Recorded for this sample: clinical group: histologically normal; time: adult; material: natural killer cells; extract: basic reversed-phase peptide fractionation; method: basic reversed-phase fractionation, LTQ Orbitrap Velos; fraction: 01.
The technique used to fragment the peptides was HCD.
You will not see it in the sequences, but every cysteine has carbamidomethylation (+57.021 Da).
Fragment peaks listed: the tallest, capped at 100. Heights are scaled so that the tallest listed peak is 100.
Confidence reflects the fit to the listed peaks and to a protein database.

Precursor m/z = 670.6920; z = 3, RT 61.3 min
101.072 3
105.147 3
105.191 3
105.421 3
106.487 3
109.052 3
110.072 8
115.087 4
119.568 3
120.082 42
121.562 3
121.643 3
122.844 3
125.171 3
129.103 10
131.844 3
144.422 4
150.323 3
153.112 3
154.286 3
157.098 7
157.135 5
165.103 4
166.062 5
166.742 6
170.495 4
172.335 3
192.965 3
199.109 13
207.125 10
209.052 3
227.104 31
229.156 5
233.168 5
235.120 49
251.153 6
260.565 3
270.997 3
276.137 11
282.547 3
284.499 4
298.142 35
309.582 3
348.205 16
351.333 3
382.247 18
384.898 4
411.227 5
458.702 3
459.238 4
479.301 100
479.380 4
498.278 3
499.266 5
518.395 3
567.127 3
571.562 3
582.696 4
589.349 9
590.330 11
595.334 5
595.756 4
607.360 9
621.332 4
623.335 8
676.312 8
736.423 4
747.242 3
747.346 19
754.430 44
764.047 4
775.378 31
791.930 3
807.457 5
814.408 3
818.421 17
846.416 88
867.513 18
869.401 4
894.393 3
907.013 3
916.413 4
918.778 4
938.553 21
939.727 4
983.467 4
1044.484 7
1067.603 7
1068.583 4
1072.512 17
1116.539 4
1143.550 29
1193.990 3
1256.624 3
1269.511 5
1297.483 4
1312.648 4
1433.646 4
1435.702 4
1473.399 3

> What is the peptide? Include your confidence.
VGGERFEAPEALFQPHLI - 99%

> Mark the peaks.
101.072 imm Q, 110.072 imm H, 120.082 imm F, 129.103 a2, 157.098 b2, 199.109 int PE-CO, 207.125 int PH-CO, 227.104 int PE, 235.120 int PH, 251.153 int HL, 276.137 int FQ, 298.142 int EAP, 348.205 int PHL, 382.247 y3, 411.227 int PEAL, 479.301 y4, 499.266 b5, 590.330 y5-NH3, 607.360 y5, 754.430 y6, 775.378 b7, 818.421 a8, 846.416 b8, 867.513 y7, 938.553 y8, 1067.603 y9, 1072.512 b10, 1143.550 b11, 1256.624 b12